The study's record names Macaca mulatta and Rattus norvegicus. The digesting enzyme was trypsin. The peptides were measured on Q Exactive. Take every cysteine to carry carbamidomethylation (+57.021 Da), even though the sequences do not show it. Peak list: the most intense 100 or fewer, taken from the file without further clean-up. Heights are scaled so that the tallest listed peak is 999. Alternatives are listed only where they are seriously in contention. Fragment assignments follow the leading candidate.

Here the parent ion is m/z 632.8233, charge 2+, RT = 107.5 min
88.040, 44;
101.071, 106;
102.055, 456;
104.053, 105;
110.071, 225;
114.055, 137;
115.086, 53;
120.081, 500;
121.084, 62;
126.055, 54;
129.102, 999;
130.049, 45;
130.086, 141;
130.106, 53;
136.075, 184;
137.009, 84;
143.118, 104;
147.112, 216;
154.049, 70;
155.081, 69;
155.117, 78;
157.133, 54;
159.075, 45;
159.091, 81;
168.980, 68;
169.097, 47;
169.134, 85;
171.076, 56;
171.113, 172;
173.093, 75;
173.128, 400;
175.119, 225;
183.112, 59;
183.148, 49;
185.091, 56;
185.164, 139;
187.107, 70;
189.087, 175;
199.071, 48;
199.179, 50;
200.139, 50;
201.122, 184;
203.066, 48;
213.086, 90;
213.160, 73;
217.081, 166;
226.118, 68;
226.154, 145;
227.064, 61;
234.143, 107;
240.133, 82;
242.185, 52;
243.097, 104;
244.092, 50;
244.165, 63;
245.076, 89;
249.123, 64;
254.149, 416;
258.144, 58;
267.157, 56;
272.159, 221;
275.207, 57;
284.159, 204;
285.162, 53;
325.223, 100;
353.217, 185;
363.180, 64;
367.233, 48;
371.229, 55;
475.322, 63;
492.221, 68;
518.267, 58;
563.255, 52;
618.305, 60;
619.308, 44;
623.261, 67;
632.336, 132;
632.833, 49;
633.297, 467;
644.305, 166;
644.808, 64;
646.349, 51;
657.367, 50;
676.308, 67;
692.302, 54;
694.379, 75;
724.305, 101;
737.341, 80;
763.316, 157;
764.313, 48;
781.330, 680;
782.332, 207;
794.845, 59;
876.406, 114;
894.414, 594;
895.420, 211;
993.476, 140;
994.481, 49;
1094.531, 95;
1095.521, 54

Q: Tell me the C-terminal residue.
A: Arginine (R)

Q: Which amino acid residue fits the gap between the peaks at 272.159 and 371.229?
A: The difference is 99.070, which corresponds to valine (V), residue mass 99.068.

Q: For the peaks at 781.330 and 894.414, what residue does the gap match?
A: The gap is 113.084, which matches leucine or isoleucine (L/I), residue mass 113.084.

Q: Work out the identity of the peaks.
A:
175.119 y1
363.180 y3
492.221 y4
623.261 y5
724.305 y6
781.330 y7
894.414 y8
993.476 y9
1094.531 y10
171.113 b2
272.159 b3
371.229 b4
763.316 y7-H2O
876.406 y8-H2O
254.149 b3-H2O
353.217 b4-H2O
143.118 a2
244.165 a3
102.055 Imm-E
104.053 Imm-M
764.313 y7-H2O+i
782.332 y7+i
895.420 y8+i
994.481 y9+i

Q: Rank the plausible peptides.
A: {"VATVLGTMEMGR": "99%"}

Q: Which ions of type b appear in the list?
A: b2, b3 and b4.